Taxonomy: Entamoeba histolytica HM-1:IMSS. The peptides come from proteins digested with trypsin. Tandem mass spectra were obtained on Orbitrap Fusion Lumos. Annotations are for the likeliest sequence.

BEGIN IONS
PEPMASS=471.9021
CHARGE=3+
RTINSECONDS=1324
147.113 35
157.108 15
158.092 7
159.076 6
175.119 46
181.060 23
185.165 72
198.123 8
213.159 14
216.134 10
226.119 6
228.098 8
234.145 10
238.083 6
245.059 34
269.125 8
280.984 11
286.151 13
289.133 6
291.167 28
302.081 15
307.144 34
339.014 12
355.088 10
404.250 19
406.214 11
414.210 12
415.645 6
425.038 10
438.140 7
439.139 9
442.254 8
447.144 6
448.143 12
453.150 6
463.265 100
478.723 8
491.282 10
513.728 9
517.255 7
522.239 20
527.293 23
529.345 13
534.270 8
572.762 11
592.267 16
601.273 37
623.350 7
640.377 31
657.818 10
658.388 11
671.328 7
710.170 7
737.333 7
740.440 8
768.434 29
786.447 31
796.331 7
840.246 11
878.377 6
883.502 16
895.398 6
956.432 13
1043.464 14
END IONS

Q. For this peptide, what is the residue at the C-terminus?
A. Residue: lysine (K).

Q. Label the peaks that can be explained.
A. 147.113 y1; 185.165 a2; 213.159 b2; 289.133 y2-H2O; 307.144 y2; 406.214 y3; 478.723 y8^2; 513.728 y9-NH3^2; 522.239 y9^2; 534.270 y4; 572.762 y10^2; 592.267 y11-H2O^2; 601.273 y11^2; 657.818 y12^2; 671.328 y5; 956.432 y8; 1043.464 y9

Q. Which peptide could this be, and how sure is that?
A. VLGTSGNNHQVC[Carbamidomethyl]K
Estimated probability: 99%

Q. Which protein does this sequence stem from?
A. Gal/GalNAc lectin subunit Igl2 (EHI_065330, C4M6L0), residues 417 to 429 (not unique: other genes encoding it, 1).

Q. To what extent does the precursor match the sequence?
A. Error +1.0 ppm vs. calculated m/z 471.9016.